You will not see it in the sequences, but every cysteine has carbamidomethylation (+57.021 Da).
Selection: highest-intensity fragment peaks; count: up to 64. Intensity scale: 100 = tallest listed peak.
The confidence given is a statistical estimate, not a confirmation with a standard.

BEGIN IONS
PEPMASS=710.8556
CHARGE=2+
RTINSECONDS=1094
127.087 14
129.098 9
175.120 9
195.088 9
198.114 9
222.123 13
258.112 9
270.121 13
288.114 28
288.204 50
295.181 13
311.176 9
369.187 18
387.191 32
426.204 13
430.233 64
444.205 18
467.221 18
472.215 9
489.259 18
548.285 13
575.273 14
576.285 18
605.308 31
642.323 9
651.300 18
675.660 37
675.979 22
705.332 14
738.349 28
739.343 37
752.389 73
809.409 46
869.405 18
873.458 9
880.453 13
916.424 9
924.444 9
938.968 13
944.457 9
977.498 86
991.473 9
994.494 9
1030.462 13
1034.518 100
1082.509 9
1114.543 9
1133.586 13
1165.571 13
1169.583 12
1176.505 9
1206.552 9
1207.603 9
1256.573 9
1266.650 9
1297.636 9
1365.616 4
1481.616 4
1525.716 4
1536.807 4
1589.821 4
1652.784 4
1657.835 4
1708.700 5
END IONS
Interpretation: TGEVGPAGPPGAPGEK
Confidence: strong, 90%
PTMs: none; Elemental formula: C61H97N17O22; Monoisotopic mass: 1419.6994 Da; Error: -1.9 ppm; Share of listed intensity explained: 45%; Measured neutral mass: 1419.697 Da; Order not shown by the fragments: T1-E3, P9-A12, P13-K16
Peak annotations: y4+ (430.233), y8+ (752.389), y9+ (809.409), y10+ (880.453), y11+ (977.498), y11++ (489.259), y12+ (1034.518), y13+ (1133.586), b3+ (288.114), b4+ (387.191), b5+ (444.205), b12+ (991.473), b8-H2O+ (651.300), b15-H2O+ (1256.573)

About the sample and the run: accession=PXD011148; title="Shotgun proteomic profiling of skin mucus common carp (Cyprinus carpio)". The material is from Cyprinus carpio. Proteins were subjected to digestion with trypsin. The spectra were recorded on TripleTOF 5600.